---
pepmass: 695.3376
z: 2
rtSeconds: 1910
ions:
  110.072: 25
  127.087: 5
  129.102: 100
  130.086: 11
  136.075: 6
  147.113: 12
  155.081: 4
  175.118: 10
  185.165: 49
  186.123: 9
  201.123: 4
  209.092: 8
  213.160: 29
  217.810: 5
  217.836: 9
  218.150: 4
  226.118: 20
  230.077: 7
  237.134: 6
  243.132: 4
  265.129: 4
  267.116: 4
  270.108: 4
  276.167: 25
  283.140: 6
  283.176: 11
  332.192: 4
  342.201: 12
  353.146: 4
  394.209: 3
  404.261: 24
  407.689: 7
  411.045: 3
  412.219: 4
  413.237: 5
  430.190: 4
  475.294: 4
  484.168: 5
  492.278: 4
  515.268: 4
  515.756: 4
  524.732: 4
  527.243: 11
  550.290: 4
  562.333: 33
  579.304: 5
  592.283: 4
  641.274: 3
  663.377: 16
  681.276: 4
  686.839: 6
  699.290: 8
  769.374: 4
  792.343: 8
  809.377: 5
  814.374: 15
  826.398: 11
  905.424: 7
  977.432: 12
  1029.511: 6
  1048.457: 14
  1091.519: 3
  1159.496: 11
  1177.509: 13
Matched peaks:
- 175.118: y(1)
- 276.167: y(2)
- 404.261: y(3)
- 475.294: y(4)
- 562.333: y(5)
- 663.377: y(6)
- 332.192: y(6)++
- 814.374: y(7)
- 407.689: y(7)++
- 977.432: y(8)
- 1048.457: y(9)
- 524.732: y(9)++
- 1177.509: y(10)
- 213.160: b(2)
- 342.201: b(3)
- 413.237: b(4)
- 1159.496: y(10)-H2O
- 185.165: a(2)
- 243.132: int(IE)
- 136.075: Y immonium
Likeliest peptide: VIEAYC[Trioxidation]TSAKTR - 0.90
PTMs: trioxidation on C6 | Elemental formula: C57H96N16O22S | Calculated mass: 1388.6606 Da | Cleavages seen: 10 of 11 | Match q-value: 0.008 | From protein: Rho guanine nucleotide exchange factor 7 (Arhgef7, Q9ES28) | Location: 695-706 | Precursor neutral mass: 1388.661 Da | Stretches of unproven order: V1-I2

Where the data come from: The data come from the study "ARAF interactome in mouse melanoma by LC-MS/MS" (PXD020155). The sample derives from Mus musculus. NP40 lysis; anti-ARAF immunoprecipitation with protein-A magnetic beads; on-bead trypsin/LysC digestion; C18 StageTip desalting; nanoLC on a 50 cm C18 column; Q Exactive HF-X, data-dependent top-20 HCD, label-free. The sample: strain: NRAS-mutated mouse melanoma cells; material: cultured melanoma cells; medium: HAM F-12 with 10% fetal bovine serum; extract: anti-ARAF immunoprecipitation, on-bead tryptic digest. Peptides were produced with trypsin as the protease. Instrument: Q Exactive HF-X (fragmentation by HCD).